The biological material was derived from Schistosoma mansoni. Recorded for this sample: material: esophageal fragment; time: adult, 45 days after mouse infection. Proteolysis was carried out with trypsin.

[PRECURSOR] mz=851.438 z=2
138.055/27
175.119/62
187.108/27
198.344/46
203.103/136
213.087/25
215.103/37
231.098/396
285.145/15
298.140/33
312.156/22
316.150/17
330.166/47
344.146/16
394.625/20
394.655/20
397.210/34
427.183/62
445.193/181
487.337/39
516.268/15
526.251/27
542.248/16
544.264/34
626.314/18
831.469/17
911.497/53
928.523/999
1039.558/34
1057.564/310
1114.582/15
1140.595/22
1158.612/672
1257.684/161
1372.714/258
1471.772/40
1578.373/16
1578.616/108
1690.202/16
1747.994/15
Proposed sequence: TEVDVTEPTNEALKR
Conf.: 0.99
Mods: none; Chemical formula: C71H120N20O28; Protein match: Glycogen [starch] synthase (A0A3Q0KCW2); Residues: 83-97; Species: Schistosoma mansoni; Order taken from the database: T1-E2, T9-E11, A12-K14
Interpreted peaks:
175.119,y1
187.108,int VD-CO
203.103,a2
213.087,b2-H2O
215.103,int VD
231.098,b2
298.140,int DVT-H2O
312.156,b3-H2O
316.150,int DVT
330.166,b3
344.146,int EVD
427.183,b4-H2O
445.193,b4
487.337,y4
516.268,a5
526.251,b5-H2O
544.264,b5
626.314,int PTNEAL
831.469,y7
911.497,y8-NH3
928.523,y8
1039.558,y9-H2O
1057.564,y9
1140.595,y10-H2O
1158.612,y10
1257.684,y11
1372.714,y12
1471.772,y13